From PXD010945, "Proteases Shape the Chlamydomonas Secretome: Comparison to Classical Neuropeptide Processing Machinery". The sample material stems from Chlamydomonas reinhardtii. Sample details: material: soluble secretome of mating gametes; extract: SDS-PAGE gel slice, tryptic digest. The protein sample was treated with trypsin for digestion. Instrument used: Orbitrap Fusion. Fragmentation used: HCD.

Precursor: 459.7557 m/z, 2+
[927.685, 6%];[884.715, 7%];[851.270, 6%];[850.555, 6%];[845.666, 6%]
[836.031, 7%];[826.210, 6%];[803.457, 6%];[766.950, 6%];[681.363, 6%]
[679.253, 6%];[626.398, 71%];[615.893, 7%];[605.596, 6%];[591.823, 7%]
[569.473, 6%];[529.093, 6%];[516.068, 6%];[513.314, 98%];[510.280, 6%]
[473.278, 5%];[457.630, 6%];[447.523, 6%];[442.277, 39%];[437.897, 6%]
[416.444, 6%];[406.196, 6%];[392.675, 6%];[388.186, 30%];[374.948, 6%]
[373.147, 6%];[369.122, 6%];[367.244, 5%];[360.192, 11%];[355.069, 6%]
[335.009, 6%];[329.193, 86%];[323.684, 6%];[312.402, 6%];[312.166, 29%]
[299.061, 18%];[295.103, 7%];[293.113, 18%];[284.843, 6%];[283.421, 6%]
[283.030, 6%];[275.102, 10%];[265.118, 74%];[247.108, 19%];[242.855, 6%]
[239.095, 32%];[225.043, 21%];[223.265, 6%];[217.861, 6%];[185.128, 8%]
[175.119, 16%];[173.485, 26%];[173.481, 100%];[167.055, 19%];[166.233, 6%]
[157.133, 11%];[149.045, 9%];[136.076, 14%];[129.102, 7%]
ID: YELALPGR (55%) or EYLALPGR (30%) or something else (15%)
Precursor neutral mass: 917.497 Da
Fragment annotation (top candidate):
imm(Y)	136.076
int. LA-CO	157.133
y1	175.119
int. LA	185.128
a2	265.118
b2-H2O	275.102
b2	293.113
y3-NH3	312.166
y3	329.193
b3-H2O	388.186
b3	406.196
y4	442.277
y5	513.314
y6	626.398